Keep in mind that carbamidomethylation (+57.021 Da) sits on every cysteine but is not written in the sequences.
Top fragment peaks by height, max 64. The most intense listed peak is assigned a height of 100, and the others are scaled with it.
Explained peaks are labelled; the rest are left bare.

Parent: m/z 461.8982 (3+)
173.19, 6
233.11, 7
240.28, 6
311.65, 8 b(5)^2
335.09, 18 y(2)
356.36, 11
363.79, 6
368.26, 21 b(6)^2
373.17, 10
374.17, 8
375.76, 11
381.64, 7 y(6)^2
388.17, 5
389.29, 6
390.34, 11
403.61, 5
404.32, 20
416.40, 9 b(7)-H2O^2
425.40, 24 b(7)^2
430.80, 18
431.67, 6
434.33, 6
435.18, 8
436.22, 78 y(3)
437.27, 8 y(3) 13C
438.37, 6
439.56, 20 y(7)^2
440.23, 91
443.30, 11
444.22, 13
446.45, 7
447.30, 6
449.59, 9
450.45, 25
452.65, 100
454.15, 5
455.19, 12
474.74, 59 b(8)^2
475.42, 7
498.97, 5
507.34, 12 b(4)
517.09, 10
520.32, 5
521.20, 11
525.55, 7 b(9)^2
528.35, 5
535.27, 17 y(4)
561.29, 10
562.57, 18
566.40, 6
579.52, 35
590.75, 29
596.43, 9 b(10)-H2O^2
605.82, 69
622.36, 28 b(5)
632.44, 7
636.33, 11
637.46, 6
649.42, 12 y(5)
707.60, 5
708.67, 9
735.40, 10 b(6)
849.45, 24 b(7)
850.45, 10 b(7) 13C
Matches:
- HQQIDLNVTCR [high]
Calculated mass: 1382.6725 Da | Error: +0.2 ppm | Share of listed intensity explained: 36% | Protein's organism: Mus musculus | Stretches of unproven order: H1-I4, C10-R11

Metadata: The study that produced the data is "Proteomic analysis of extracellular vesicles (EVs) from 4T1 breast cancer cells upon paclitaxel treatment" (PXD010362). The sample was taken from Mus musculus. Instrument = LTQ Orbitrap Elite. Fragments were measured at unit resolution, so match them within 0.5 m/z.